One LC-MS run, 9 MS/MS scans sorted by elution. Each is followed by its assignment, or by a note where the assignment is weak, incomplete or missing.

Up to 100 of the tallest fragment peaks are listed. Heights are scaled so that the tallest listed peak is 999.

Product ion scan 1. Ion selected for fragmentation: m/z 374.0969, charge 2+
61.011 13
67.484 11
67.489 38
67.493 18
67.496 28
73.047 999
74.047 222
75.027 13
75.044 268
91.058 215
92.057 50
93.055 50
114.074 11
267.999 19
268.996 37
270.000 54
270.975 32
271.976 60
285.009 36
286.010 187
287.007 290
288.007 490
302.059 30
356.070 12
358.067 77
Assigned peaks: -
Peptide: no peptide assigned
Observed mass: 746.179 Da

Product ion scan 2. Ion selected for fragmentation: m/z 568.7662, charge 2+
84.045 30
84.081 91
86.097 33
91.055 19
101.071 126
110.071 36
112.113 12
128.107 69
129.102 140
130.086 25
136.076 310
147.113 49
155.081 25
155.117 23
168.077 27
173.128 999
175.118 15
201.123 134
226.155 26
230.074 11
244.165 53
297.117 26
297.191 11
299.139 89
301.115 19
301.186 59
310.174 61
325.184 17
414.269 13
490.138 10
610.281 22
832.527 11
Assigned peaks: 84.081 -> imm. K-NH3 | 129.102 -> y1-H2O+ | 130.086 -> y1-NH3+ | 136.076 -> imm. Y | 147.113 -> y1+ | 173.128 -> a2+ | 201.123 -> b2+ | 301.115 -> int(AND) | 310.174 -> y2+ | 610.281 -> y5+
Peptide: TVYYANDYK
P(correct): 70%
Close rivals: other (prob. 30%)
Observed mass: 1135.518 Da

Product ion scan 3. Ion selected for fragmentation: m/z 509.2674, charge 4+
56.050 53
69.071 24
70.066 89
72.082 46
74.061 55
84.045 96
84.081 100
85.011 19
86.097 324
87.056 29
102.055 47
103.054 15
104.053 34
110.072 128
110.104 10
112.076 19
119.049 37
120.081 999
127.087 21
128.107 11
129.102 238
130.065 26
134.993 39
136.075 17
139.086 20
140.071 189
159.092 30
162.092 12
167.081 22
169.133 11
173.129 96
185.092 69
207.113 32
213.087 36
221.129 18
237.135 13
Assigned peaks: -
Peptide: no confident match
Observed mass: 2033.040 Da

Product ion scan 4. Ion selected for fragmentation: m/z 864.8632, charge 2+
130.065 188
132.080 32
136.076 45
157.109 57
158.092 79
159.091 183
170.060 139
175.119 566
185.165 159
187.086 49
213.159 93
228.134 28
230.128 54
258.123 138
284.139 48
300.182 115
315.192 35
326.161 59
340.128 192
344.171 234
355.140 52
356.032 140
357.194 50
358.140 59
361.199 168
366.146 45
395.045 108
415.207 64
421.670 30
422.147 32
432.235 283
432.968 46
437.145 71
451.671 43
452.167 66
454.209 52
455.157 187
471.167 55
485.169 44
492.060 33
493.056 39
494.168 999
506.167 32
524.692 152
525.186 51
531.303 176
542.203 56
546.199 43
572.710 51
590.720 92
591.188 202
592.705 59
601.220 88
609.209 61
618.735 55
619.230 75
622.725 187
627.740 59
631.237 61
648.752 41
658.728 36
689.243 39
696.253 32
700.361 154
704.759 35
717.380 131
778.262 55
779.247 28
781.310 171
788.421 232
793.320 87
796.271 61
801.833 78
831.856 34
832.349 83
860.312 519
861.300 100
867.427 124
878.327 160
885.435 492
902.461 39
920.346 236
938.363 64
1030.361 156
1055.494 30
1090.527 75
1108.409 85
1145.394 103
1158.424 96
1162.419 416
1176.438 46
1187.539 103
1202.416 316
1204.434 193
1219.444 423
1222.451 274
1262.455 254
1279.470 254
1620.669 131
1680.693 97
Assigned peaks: -
Peptide: none found
Observed mass: 1727.712 Da

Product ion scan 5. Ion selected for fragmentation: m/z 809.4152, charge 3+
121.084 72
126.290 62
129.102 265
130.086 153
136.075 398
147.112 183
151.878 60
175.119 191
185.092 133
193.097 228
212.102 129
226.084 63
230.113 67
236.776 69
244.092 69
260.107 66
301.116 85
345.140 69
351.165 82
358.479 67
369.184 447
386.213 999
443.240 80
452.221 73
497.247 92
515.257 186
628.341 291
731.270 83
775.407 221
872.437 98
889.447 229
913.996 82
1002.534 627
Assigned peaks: -
Peptide: unidentified
Observed mass: 2425.224 Da
Some peaks fit a peptide that may have been co-isolated: TTQDGILNFIEPNR, 2+, precursor 809.42. Ions: 175.119 -> y1+ | 386.213 -> y3+ | 515.257 -> y4+ | 628.341 -> y5+ | 775.407 -> y6+ | 889.447 -> y7+ | 1002.534 -> y8+

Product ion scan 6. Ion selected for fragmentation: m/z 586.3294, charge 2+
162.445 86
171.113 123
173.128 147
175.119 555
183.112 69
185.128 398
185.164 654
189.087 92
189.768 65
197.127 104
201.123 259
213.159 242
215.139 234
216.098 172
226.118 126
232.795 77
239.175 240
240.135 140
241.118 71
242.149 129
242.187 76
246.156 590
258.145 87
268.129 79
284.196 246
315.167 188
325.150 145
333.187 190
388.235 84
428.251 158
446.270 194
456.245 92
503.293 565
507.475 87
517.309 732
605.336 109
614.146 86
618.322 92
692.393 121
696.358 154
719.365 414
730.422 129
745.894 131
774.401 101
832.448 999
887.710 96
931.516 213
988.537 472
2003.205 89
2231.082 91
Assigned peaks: -
Peptide: none found
Observed mass: 1170.644 Da

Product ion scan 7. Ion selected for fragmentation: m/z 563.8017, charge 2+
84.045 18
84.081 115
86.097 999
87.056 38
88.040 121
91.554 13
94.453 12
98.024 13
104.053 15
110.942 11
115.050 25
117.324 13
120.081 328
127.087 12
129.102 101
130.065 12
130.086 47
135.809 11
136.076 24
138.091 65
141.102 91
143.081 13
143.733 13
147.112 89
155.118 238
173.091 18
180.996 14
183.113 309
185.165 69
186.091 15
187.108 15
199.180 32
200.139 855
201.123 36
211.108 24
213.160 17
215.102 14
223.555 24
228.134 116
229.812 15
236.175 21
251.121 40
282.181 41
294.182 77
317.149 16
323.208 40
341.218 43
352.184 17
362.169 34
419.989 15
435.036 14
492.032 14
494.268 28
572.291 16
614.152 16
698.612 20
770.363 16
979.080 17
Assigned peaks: 84.081 -> imm. K-NH3 | 86.097 -> imm. L/I | 87.056 -> a1+ | 88.040 -> imm. D | 104.053 -> imm. M | 120.081 -> imm. F | 129.102 -> y1-H2O+ | 130.086 -> y1-NH3+ | 147.112 -> y1+ | 187.108 -> int(DV-CO) | 200.139 -> a2+ | 211.108 -> b2-NH3+ | 215.102 -> int(DV) | 228.134 -> b2+ | 294.182 -> y2+ | 323.208 -> b3-H2O+ | 341.218 -> b3+ | 362.169 -> int(DVF) | 572.291 -> y4+
Peptide: NLLDVFMFK
P(correct): 65%
Close rivals: other (prob. 35%)
Observed mass: 1125.589 Da

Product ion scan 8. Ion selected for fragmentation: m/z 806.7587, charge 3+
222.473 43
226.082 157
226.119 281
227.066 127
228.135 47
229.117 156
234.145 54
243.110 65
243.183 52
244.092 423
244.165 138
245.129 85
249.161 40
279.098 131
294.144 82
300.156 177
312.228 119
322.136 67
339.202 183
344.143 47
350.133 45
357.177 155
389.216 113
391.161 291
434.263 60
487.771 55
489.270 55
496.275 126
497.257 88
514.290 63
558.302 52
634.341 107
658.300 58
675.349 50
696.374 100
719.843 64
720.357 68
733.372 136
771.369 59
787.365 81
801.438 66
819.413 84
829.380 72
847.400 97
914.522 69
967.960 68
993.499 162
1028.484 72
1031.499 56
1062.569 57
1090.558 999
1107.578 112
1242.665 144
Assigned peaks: 244.165 -> y2+ | 312.228 -> int(VLV) | 344.143 -> int(VED) | 489.270 -> int(LFLD) | 497.257 -> y9++ | 696.374 -> y6+ | 801.438 -> b8+ | 914.522 -> b9+ | 993.499 -> y9+ | 1090.558 -> y10+
Peptide: VLFLDGGVLVEDAPPAEFFSAPK
P(correct): 90%
Source protein: Arginine transport ATP-binding protein ArtM (artM, A0A0B6AQ93); Taxon: Priestia megaterium; Observed mass: 2417.254 Da

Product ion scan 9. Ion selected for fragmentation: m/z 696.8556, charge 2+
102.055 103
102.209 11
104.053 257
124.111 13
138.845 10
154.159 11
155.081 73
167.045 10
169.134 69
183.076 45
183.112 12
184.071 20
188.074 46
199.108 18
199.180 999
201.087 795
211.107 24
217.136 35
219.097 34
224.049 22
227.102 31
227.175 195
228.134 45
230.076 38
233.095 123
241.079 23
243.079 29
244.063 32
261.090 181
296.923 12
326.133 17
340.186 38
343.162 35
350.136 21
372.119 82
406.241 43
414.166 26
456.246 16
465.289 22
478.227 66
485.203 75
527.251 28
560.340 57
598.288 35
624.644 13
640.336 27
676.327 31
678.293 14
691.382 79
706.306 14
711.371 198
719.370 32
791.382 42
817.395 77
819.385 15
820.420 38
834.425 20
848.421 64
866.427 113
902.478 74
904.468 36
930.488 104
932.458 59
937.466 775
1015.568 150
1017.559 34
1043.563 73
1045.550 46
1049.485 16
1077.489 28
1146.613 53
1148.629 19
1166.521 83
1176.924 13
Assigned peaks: -
Peptide: unassigned
Observed mass: 1391.697 Da

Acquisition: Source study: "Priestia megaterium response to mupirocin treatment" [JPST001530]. The origin of the sample is Priestia megaterium NBRC 15308 = ATCC 14581. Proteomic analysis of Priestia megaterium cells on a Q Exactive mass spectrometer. The sample: strain: NBRC 15308 (ATCC 14581). Protein cleavage by trypsin. Source instrument: Q Exactive.